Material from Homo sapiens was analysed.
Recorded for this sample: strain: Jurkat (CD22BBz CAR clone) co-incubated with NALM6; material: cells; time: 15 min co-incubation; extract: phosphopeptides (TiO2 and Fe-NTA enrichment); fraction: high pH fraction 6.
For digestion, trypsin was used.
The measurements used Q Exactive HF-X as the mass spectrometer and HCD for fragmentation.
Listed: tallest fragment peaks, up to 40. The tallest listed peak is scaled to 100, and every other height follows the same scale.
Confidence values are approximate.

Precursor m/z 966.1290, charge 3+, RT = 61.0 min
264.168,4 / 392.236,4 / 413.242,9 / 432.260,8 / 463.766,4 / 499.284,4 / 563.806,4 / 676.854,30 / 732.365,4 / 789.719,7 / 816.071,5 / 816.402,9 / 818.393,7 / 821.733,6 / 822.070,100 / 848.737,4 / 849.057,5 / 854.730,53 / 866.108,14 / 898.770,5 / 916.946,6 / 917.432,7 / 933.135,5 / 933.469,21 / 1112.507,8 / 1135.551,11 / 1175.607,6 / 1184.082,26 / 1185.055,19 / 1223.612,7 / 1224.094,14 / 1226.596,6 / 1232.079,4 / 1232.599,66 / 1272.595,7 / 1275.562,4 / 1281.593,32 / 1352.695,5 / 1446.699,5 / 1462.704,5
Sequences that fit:
  AMK(+4.03)PPGGESSNLFGS(+79.97)PEEATPSSR(+6.02)PNR(+6.02), probability 65%
  AMK(+4.03)PPGGES(+79.97)SNLFGSPEEATPSSR(+6.02)PNR(+6.02), probability 10%
  AMK(+4.03)PPGGESS(+79.97)NLFGSPEEATPSSR(+6.02)PNR(+6.02), probability 10%
Localization is not certain.
Source protein: Jupiter microtubule associated homolog 2 (JPT2, Q9H910); Organism: Homo sapiens; Precursor neutral mass: 2895.365 Da
Marked peaks (top candidate):
MK(+4.03) internal: 264.168
y3: 392.236
y7(2+): 413.242
b4: 432.260
y8(2+): 463.766
y9(2+): 499.284
y10(2+): 563.806
y12(2+): 676.854
y24(3+): 854.730
y25(3+): 898.770
p-98(3+): 933.469
y22-98(2+): 1135.551
y23-98(2+): 1184.082
y24-98(2+): 1232.599
y24-18(2+): 1272.595
y24(2+): 1281.593
y12: 1352.695
b15-98: 1446.699